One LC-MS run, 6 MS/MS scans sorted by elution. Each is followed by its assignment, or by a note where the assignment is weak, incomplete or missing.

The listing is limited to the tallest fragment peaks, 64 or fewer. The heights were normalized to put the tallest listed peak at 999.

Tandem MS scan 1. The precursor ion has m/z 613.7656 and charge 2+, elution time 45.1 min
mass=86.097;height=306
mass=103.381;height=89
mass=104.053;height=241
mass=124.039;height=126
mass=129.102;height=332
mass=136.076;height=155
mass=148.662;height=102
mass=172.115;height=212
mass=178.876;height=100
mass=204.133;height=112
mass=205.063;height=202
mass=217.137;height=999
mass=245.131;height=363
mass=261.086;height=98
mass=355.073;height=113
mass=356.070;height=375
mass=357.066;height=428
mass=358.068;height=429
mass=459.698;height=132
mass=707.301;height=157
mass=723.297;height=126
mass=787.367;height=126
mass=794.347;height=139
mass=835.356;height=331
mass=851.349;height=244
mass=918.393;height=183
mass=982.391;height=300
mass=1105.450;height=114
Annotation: 204.133 = y2, 707.301 = y7, 835.356 = y9, 982.391 = y10, 245.131 = b2, 129.102 = y1-18, 918.393 = y10-64, 217.137 = a2, 205.063 = int M[Oxidation]G, 86.097 = immonium L/I, 104.053 = immonium M
Likeliest peptide: MLM[Oxidation]GAGDEMAGK (low); or MLMGAGDEM[Oxidation]AGK (low)
The fragments leave the site open.

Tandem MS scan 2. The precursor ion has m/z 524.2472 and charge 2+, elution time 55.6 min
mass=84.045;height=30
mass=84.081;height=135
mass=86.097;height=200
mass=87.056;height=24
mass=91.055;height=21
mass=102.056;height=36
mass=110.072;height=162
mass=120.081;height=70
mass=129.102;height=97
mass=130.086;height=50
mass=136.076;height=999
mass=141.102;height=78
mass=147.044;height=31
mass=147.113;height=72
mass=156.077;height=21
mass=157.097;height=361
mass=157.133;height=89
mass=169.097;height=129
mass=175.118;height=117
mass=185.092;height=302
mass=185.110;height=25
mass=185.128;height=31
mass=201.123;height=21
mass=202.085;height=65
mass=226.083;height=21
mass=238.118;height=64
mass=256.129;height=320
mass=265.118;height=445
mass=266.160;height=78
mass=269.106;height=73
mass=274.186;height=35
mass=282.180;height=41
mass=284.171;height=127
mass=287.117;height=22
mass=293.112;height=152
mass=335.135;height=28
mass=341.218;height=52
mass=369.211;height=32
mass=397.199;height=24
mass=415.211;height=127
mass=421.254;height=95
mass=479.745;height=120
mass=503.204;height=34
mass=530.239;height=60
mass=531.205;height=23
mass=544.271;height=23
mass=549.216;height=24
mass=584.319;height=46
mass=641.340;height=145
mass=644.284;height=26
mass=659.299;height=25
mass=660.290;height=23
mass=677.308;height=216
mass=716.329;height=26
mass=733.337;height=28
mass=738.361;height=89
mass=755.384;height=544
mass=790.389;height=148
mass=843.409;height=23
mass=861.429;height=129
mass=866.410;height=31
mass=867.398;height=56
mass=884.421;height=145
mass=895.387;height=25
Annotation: 175.118 = y1, 274.186 = y2, 421.254 = y3, 584.319 = y4, 641.340 = y5, 755.384 = y6, 884.421 = y7, 293.112 = b2, 738.361 = y6-17, 866.410 = y7-18, 867.398 = y7-17, 265.118 = a2, 335.135 = int NGY, 84.045 = immonium E-18, 87.056 = immonium N, 102.056 = immonium E, 120.081 = immonium F, 136.076 = immonium Y
Likeliest peptide: YENGYFVR (high)
Probable co-eluting peptide: SPALFDMHK, charge 2, m/z 523.26; its peaks: 147.113 = y1, 185.092 = b2, 256.129 = b3, 284.171 = y2, 369.211 = b4, 415.211 = y3, 530.239 = y4, 677.308 = y5, 790.389 = y6, 861.429 = y7

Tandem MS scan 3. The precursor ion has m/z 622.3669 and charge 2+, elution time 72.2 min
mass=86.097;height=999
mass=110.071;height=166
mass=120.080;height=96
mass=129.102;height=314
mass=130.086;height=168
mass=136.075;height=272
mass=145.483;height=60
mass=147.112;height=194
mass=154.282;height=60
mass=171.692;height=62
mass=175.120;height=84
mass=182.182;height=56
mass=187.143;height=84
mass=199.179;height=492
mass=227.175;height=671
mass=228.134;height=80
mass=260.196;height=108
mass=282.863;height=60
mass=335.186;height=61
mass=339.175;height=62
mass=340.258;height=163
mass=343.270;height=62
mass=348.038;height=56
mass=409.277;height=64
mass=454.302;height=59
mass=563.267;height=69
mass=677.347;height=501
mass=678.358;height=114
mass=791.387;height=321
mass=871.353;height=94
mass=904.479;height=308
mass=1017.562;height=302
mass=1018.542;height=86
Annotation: 147.112 = y1, 677.347 = y7, 339.175 = y7^2+, 791.387 = y8, 904.479 = y9, 1017.562 = y10, 227.175 = b2, 340.258 = b3, 129.102 = y1-18, 130.086 = y1-17, 563.267 = y6-17, 199.179 = a2, 228.134 = int LN, 454.302 = int LILN, 86.097 = immonium L/I
Likeliest peptide: ILILNPGSTSTK (high)

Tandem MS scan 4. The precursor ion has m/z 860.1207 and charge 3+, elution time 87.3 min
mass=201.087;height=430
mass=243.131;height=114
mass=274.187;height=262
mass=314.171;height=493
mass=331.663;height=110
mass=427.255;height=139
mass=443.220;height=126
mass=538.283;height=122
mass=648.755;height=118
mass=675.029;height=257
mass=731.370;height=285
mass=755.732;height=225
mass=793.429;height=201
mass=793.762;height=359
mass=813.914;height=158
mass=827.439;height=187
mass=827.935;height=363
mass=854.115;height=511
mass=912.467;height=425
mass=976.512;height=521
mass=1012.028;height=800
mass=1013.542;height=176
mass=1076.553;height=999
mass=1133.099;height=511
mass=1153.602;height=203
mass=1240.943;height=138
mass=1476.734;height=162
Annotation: 274.187 = y2, 731.370 = y6, 912.467 = y15^2+, 976.512 = y16^2+, 1012.028 = y17^2+, 1076.553 = y18^2+, 1133.099 = y19^2+, 755.732 = y19^3+, 793.429 = y20^3+, 201.087 = b2, 314.171 = b3, 427.255 = b4, 538.283 = b5-18, 854.115 = p-18^3+, 793.762 = y20^3+ isotope
Likeliest peptide: EALLEAKDEIHTLRIDAEQEVR (fairly high)

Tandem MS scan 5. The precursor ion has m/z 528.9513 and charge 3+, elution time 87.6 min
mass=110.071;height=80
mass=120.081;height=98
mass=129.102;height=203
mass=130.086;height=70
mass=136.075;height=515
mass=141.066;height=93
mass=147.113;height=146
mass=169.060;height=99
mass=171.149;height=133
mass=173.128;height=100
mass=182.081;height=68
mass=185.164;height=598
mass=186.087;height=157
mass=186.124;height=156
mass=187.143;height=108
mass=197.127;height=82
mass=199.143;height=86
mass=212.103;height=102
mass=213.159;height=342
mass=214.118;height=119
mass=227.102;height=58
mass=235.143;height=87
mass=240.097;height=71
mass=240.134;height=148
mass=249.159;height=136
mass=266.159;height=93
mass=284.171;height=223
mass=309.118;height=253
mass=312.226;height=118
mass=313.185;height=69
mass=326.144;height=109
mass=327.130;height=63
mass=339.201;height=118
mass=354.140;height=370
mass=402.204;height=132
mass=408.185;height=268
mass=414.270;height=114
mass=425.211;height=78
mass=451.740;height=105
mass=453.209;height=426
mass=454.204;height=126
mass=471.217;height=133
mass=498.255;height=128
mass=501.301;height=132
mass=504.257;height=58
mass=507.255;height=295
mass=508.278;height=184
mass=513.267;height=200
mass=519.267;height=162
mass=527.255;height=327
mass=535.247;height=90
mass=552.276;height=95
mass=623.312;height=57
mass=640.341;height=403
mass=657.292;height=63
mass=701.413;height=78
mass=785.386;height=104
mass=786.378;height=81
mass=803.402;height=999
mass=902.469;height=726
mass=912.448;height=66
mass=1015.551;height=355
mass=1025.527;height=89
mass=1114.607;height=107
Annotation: 147.113 = y1, 284.171 = y2, 527.255 = y4, 640.341 = y5, 803.402 = y6, 402.204 = y6^2+, 902.469 = y7, 451.740 = y7^2+, 1015.551 = y8, 508.278 = y8^2+, 1114.607 = y9, 471.217 = b5, 129.102 = y1-18, 130.086 = y1-17, 266.159 = y2-18, 623.312 = y5-17, 785.386 = y6-18, 786.378 = y6-17, 169.060 = b2-18, 240.097 = b3-18, 354.140 = b4-18, 453.209 = b5-18, 552.276 = b6-18, 171.149 = int VV-28, 185.164 = int VI-28, 186.087 = int AN, 186.124 = int NV-28, 199.143 = int VV, 213.159 = int VI, 214.118 = int NV, 312.226 = int VVI, 313.185 = int NVV, 110.071 = immonium H, 136.075 = immonium Y
Likeliest peptide: EGANVVIVYLNEHK (high)

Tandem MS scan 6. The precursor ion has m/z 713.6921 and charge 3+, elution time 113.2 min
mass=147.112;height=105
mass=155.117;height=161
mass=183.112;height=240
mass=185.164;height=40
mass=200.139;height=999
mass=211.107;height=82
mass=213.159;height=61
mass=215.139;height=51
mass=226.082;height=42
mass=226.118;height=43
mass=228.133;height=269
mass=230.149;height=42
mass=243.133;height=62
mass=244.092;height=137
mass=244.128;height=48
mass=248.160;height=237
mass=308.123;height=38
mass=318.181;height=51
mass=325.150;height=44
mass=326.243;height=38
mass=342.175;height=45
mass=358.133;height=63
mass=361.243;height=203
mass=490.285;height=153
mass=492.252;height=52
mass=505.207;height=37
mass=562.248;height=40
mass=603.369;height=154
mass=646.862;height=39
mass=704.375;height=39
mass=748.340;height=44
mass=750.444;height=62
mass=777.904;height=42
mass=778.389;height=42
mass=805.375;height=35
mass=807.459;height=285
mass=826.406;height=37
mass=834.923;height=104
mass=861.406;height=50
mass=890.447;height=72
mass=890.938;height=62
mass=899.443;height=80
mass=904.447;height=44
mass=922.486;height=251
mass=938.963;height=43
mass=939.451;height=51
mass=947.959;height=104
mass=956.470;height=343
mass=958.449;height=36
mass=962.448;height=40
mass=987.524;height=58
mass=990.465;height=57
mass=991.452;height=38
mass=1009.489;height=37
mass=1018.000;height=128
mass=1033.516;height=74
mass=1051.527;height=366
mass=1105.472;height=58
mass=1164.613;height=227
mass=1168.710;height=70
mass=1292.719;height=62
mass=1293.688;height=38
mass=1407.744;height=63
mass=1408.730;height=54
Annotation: 147.112 = y1, 248.160 = y2, 361.243 = y3, 490.285 = y4, 603.369 = y5, 750.444 = y6, 807.459 = y7, 922.486 = y8, 1051.527 = y9, 1164.613 = y10, 646.862 = y11^2+, 1407.744 = y12, 704.375 = y12^2+, 777.904 = y13^2+, 834.923 = y14^2+, 899.443 = y15^2+, 956.470 = y16^2+, 228.133 = b2, 342.175 = b3, 230.149 = y2-18, 1033.516 = y9-18, 826.406 = y14-17^2+, 890.447 = y15-18^2+, 890.938 = y15-17^2+, 947.959 = y16-17^2+, 211.107 = b2-17, 325.150 = b3-17, 200.139 = a2, 215.139 = int LT, 226.082 = int NE-18, 243.133 = int IE, 244.092 = int NE, 244.128 = int DK, 318.181 = int GFL, 358.133 = int NEN
Likeliest peptide: NLNENFDKIEDGFLELTK (high)

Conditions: Species of origin: Bacillus atrophaeus ATCC 9372. The digest was prepared with trypsin. Spectrometer: Q Exactive HF.